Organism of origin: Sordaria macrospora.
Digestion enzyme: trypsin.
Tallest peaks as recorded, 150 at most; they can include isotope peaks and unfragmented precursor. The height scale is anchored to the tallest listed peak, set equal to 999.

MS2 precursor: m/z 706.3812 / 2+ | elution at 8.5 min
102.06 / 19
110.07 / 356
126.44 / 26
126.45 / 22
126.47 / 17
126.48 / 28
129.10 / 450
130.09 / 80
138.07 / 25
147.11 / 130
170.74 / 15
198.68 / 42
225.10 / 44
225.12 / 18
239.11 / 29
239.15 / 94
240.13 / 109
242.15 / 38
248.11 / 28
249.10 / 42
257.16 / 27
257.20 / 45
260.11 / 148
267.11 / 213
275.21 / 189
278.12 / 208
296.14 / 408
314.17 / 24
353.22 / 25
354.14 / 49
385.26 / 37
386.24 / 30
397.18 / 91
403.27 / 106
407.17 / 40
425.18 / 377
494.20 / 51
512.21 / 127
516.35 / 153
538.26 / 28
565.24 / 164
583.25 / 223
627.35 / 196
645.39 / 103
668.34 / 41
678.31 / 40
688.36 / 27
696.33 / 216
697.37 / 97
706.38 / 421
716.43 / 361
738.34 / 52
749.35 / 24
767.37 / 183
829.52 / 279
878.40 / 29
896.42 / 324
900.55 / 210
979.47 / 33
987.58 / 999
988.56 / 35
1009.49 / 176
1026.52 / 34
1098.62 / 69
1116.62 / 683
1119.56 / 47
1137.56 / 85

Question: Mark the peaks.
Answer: 147.11: y1 | 275.21: y2 | 403.27: y3 | 516.35: y4 | 645.39: y5 | 716.43: y6 | 829.52: y7 | 900.55: y8 | 987.58: y9 | 1116.62: y10 | 627.35: y11 2+ | 296.14: b3 | 425.18: b4 | 512.21: b5 | 583.25: b6 | 696.33: b7 | 767.37: b8 | 896.42: b9 | 1009.49: b10 | 1137.56: b11 | 129.10: y1-H2O | 130.09: y1-NH3 | 257.20: y2-H2O | 385.26: y3-H2O | 386.24: y3-NH3 | 1098.62: y10-H2O | 278.12: b3-H2O | 407.17: b4-H2O | 494.20: b5-H2O | 565.24: b6-H2O | 749.35: b8-H2O | 878.40: b9-H2O | 397.18: a4 | 668.34: a7 | 697.37: prec-H2O 2+ | 706.38: prec 2+ | 225.10: int. SH | 239.11: int. HE-CO | 242.15: int. LQ | 249.10: int. HE-H2O | 257.16: int. QK | 267.11: int. HE | 314.17: int. IAE | 102.06: Imm-E | 110.07: Imm-H

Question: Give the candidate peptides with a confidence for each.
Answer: ASHESAIAELQKK
How sure: 0.99

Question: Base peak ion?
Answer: That peak, m/z 987.58, is y9: the last 9 residues (SAIAELQKK), charge 1+.

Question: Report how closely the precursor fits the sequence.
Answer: The m/z should be 706.3806 in theory, so the error is +0.8 ppm.